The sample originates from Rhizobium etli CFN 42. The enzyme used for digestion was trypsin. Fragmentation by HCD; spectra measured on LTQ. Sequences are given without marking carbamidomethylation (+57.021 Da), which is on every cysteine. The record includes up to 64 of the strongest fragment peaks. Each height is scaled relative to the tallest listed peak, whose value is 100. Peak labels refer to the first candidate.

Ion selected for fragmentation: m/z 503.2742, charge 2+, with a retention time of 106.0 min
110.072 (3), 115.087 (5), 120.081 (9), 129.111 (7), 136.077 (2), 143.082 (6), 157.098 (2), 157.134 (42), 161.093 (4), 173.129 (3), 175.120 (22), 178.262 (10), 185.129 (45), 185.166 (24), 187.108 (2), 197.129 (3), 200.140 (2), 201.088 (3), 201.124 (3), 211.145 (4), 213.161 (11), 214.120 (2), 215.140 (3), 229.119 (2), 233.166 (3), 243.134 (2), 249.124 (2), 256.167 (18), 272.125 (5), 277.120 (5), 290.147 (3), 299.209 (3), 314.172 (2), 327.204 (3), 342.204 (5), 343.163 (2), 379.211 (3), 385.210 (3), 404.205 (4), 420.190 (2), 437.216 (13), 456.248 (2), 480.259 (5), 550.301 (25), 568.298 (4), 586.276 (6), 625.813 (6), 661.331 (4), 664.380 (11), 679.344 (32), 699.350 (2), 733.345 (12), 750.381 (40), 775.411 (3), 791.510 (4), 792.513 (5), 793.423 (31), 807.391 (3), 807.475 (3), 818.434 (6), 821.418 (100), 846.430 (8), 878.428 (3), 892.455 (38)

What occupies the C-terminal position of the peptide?
Arginine, symbol R.

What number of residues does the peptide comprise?
A total of 9 residues.

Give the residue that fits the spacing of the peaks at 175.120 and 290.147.
Observed difference: 115.027. Matching residue: aspartate (D). Residue mass: 115.027.

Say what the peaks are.
175.120 = y1 +R | 290.147 = y2 +D | 437.216 = y3 +F | 550.301 = y4 +L | 679.344 = y5 +E | 750.381 = y6 +A | 821.418 = y7 +A | 892.455 = y8 +A | 185.129 = b2 +LA | 256.167 = b3 +A | 327.204 = b4 +A | 456.248 = b5 +E | 420.190 = y3-NH3 | 661.331 = y5-H2O | 157.134 = a2 | 299.209 = a4 | 115.087 = int AA-CO | 143.082 = int AA | 201.088 = int AE | 214.120 = int AAA | 215.140 = int EL-CO | 243.134 = int EL | 272.125 = int AAE | 314.172 = int AEL | 343.163 = int AAAE | 385.210 = int AAEL | 120.081 = imm F

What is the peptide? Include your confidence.
LAAAELFDR - secure

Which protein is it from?
33K chaperonin (Heat shock protein 33) protein (hsp33, Q2KCU9), residues 175 to 183.

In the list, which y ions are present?
y1, y2, y3, y4, y5, y6, y7 and y8.

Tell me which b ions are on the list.
b2, b3, b4 and b5.

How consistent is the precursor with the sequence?
Referenced to the computed m/z of 503.2718, the error is +4.7 ppm.